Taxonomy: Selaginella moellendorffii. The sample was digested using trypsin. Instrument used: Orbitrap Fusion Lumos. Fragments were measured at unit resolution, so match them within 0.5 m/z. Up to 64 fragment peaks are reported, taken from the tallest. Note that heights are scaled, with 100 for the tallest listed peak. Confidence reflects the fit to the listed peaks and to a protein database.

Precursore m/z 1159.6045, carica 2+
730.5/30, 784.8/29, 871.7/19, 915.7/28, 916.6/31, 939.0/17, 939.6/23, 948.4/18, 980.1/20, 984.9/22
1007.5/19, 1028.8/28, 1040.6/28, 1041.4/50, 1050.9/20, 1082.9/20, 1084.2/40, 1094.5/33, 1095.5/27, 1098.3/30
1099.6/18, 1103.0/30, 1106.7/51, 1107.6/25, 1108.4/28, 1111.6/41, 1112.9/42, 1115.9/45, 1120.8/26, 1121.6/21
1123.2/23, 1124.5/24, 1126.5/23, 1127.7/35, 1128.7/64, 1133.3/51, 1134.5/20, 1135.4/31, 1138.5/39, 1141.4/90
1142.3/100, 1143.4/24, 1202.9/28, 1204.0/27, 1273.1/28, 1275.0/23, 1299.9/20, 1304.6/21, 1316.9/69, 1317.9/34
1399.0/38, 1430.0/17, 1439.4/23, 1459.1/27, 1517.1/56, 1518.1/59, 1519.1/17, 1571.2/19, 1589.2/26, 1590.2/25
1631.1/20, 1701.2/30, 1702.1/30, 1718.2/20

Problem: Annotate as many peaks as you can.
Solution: 730.5: y6, 915.7: y8, 1028.8: y9, 1115.9: y10, 1202.9: y11, 1316.9: y12, 1430.0: y13, 1517.1: y14, 1701.2: y16, 1518.1: b16, 1589.2: b17, 1718.2: b18, 1299.9: y12-NH3, 784.8: b9-H2O, 871.7: b10-H2O, 984.9: b11-H2O, 1571.2: b17-H2O, 1317.9: y12 13C, 1519.1: b16 13C, 1590.2: b17 13C, 1702.1: y16 13C

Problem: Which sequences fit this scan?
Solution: STVASTAALSINSSLNAEALQNR (prob. 99%)

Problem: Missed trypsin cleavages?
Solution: None present.

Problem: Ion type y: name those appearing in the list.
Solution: y6, y8, y9, y10, y11, y12, y13, y14 and y16.

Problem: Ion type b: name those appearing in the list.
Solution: b16, b17 and b18.